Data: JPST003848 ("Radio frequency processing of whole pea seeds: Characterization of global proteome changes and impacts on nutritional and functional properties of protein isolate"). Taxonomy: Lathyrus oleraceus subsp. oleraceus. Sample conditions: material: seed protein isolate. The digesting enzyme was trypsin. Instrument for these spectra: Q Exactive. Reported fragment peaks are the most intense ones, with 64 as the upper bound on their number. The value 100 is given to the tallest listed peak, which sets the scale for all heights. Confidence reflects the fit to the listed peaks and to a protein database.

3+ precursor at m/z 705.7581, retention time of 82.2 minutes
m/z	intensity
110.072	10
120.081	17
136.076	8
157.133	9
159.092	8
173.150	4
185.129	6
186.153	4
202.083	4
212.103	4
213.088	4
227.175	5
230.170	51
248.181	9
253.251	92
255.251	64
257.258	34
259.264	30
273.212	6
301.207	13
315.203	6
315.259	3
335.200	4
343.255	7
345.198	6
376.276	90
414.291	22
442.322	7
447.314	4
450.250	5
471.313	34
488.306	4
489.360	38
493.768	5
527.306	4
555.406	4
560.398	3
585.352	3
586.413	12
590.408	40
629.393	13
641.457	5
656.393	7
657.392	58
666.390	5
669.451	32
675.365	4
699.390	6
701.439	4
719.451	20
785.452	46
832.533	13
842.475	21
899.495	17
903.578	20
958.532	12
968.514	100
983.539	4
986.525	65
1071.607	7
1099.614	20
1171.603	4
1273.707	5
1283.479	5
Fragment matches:
157.133: int LA-CO
159.092: Imm-W
185.129: int LA
202.083: int GGS
227.175: int IL
230.170: cleaved tag
273.212: a(1)
301.207: b(1)
376.276: y(1)
414.291: b(2)
471.313: b(3)
489.360: y(2)
590.408: y(3)
629.393: a(4)
657.392: b(4)
701.439: y(4)-H2O
719.451: y(4)
785.452: b(5)
832.533: y(5)
842.475: b(6)
899.495: b(7)
903.578: y(6)
958.532: a(8)
968.514: b(8)-H2O
986.525: b(8)
1099.614: b(9)
Ranked matches:
1. [+229.1629]-AIGWQGGSILALETLK[+229.1629]: 99%
Elemental formula: C92[13C]8H165N21[15N]2O26
Precursor error: +0.9 ppm
Backbone bonds with an ion: 15 of 15
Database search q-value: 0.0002
Taxon: Pisum sativum
Residues whose order the peaks leave open: none